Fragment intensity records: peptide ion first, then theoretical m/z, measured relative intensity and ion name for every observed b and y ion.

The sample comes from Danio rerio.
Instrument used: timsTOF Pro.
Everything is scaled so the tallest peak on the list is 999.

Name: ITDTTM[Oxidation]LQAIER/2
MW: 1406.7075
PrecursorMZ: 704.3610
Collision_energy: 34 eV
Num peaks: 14
304.162 344 y2
330.166 517 b3
417.246 155 y3
431.214 172 b4
488.283 344 y4
532.261 896 b5
616.341 810 y5
679.297 344 b6
729.425 758 y6
876.461 413 y7
920.439 999 b8
977.508 155 y8
991.477 190 b9
1193.583 810 y10

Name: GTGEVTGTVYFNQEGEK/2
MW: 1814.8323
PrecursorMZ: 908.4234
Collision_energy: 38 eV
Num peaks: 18
276.155 209 y2
333.177 290 y3
345.140 743 b4
444.209 488 b5
462.219 871 y4
545.257 407 b6
590.278 546 y5
602.278 128 b7
703.326 500 b8
704.321 581 y6
802.394 232 b9
851.389 767 y7
965.457 105 b10
1014.453 999 y8
1113.521 418 y9
1271.590 779 y11
1354.627 221 b13
1372.638 244 y12

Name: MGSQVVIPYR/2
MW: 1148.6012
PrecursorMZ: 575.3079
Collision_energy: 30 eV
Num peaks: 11
276.101 222 b3
404.160 146 b4
435.235 955 y3
503.228 206 b5
548.319 437 y4
602.297 36 b6
647.388 999 y5
746.456 332 y6
874.515 117 y7
961.547 190 y8
1018.568 97 y9